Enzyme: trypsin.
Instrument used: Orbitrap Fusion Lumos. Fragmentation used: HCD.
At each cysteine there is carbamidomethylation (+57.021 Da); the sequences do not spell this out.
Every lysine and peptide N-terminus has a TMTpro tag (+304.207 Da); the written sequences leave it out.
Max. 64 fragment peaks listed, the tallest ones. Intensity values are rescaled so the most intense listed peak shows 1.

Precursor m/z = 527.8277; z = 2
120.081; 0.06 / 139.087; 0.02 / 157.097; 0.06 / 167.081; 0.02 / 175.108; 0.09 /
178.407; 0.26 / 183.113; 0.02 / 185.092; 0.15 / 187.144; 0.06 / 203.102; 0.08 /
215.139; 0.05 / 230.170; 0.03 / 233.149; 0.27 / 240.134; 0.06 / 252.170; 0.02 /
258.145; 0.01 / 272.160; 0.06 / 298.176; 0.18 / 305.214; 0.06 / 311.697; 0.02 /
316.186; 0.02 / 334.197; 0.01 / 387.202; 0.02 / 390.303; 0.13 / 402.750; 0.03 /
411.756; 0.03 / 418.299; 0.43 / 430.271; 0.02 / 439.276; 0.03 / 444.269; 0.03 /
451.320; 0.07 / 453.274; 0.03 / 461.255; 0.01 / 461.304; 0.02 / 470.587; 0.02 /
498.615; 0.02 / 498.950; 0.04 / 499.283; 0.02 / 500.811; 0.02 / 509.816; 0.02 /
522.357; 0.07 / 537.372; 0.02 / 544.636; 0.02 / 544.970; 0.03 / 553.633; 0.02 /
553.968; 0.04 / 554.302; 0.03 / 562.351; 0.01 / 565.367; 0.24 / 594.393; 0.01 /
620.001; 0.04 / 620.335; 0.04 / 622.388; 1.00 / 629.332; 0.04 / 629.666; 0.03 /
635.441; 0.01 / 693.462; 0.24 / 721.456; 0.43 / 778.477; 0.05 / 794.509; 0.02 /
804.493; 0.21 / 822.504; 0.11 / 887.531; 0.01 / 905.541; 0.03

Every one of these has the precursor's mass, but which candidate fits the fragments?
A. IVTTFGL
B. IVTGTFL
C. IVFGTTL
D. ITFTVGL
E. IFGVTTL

E. Tally of matched b and y ions: 1 for A, 1 for B, 5 for C, 1 for D and 7 for E.

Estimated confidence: 95%
Fragment ions:
622.388,b3
418.299,b1
721.456,b4
233.149,y2
565.367,b2
693.462,a4
804.493,b5-H2O
185.092,int. TT-H2O
390.303,a1
822.504,b5
175.108,int. TT-CO
203.102,int. TT
120.081,Imm-F
305.214,intact tag
157.097,int. GV
240.134,int. GVT-H2O
215.139,y2-H2O
905.541,b6-H2O
794.509,a5
537.372,a2
316.186,y3-H2O
258.145,int. GVT
594.393,a3
334.197,y3